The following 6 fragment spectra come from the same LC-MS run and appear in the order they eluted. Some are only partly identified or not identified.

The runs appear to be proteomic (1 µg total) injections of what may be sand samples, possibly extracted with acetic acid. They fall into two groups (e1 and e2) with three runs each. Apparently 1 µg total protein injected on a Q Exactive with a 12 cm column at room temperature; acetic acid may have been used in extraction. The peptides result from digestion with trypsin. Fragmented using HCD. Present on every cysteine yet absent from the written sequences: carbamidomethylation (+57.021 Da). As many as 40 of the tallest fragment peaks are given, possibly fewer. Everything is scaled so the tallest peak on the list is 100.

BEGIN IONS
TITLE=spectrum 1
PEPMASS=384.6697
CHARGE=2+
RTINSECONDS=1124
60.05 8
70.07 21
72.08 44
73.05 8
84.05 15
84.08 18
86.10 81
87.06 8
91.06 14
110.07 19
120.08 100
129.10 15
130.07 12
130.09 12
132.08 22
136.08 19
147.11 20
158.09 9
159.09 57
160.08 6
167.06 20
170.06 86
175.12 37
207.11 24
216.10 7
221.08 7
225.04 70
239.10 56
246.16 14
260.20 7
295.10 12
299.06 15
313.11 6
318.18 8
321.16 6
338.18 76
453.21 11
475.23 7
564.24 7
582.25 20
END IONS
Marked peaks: -
Proposed sequence: unassigned
Measured neutral mass: 767.325 Da

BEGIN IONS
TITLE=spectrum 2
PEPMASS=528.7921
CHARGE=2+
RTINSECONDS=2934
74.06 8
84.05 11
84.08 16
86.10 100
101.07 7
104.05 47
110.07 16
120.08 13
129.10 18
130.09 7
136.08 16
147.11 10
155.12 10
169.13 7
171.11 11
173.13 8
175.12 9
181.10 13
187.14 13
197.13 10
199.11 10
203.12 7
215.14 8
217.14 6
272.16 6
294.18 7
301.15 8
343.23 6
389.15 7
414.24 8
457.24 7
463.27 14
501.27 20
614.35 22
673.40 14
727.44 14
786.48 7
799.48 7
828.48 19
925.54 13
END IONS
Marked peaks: 147.11: y1 +K, 501.27: y4 +PQE, 614.35: y5 +I, 727.44: y6 +L, 129.10: y1-H2O, 130.09: y1-NH3, 84.05: imm E-H2O, 84.08: imm K-NH3, 86.10: imm L/I, 101.07: imm Q
Proposed sequence: ASGNLIPQEK
Estimated probability: 0.80
Measured neutral mass: 1055.570 Da

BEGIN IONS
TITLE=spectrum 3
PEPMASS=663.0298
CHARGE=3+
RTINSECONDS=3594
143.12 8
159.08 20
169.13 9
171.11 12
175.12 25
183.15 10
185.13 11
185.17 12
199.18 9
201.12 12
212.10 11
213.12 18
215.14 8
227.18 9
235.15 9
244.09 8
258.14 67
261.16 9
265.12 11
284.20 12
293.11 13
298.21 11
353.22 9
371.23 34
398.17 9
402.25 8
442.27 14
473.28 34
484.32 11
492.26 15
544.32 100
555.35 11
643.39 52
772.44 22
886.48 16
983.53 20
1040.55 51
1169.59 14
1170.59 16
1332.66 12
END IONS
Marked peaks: -
Proposed sequence: unidentified
Measured neutral mass: 1986.068 Da

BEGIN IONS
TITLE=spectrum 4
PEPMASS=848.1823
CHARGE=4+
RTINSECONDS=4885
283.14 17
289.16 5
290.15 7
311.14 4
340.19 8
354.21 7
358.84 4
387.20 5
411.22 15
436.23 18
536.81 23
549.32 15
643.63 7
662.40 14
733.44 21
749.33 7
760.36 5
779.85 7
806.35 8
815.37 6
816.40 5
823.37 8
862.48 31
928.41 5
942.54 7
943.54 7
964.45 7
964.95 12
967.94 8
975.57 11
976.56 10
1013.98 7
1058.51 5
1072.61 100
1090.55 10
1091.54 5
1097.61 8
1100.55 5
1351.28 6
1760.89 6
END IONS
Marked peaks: -
Proposed sequence: not identified
Measured neutral mass: 3388.700 Da
Part of the spectrum fits: FAAPANQCPIIHPDWESPQGVPIEAIIFGGR (4+), giving 289.16: y3, 290.15: b3, 387.20: b4, 436.23: y4, 549.32: y5, 662.40: y6, 733.44: y7, 862.48: y8, 975.57: y9, 1072.61: y10

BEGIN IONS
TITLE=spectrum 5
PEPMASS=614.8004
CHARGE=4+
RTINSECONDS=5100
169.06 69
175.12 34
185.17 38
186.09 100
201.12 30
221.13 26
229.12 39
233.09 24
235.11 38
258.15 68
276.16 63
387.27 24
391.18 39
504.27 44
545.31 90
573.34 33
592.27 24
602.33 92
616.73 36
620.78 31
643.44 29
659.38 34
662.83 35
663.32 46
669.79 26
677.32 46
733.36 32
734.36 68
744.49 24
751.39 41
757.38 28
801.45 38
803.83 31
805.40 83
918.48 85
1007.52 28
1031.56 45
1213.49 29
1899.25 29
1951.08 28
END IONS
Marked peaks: -
Proposed sequence: no confident match
Measured neutral mass: 2455.172 Da

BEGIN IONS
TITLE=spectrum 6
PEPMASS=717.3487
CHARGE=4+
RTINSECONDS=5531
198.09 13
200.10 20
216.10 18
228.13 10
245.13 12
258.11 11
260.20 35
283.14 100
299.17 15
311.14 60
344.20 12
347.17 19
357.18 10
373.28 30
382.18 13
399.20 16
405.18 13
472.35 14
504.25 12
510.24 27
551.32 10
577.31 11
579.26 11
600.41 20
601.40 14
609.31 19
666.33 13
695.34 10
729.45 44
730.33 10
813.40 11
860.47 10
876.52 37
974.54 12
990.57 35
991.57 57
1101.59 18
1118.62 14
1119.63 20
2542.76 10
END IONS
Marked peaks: -
Proposed sequence: no confident match
Measured neutral mass: 2865.366 Da
Part of the spectrum fits: YFAQVGFSQQNFEQVILK (3+), giving 260.20: y2, 311.14: b2, 373.28: y3, 382.18: b3, 472.35: y4, 510.24: b4, 600.41: y5, 609.31: b5, 666.33: b6, 729.45: y6, 813.40: b7, 876.52: y7, 1118.62: y9